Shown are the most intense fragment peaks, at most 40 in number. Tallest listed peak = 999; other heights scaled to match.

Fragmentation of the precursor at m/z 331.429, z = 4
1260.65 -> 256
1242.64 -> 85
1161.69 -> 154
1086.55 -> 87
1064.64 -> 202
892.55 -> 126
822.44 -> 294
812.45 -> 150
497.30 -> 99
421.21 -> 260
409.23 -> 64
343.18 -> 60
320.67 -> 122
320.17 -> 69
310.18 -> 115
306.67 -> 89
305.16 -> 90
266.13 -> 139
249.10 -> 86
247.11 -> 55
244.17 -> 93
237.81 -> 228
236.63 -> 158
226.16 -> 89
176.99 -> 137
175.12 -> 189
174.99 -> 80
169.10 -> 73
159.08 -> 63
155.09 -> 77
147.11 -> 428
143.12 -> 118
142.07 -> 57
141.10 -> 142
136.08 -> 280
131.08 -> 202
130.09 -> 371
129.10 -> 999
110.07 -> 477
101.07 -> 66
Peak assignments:
147.11: y1 +K
310.18: y2 +Y
266.13: b2 +HQ
343.18: b5²⁺ +PHK[+57.0215]
129.10: y1-H2O
130.09: y1-NH3
421.21: y3-NH3
249.10: b2-NH3
101.07: imm Q
110.07: imm H
136.08: imm Y
Proposed peptide: HQPHK[+57.0215]VTQYK
Confidence: very low
Not ruled out: HQPH[+57.0215]KVTQYK, very low
Too few site-determining ions to place the modification firmly.
Neutral mass: 1321.687 Da

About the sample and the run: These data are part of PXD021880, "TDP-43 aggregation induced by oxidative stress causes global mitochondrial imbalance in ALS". The origin of the sample is Mus musculus. Protease: trypsin. The mass spectrometer was Q Exactive HF. Where isotope peaks gave a fragment's charge, it was converted to its singly charged m/z.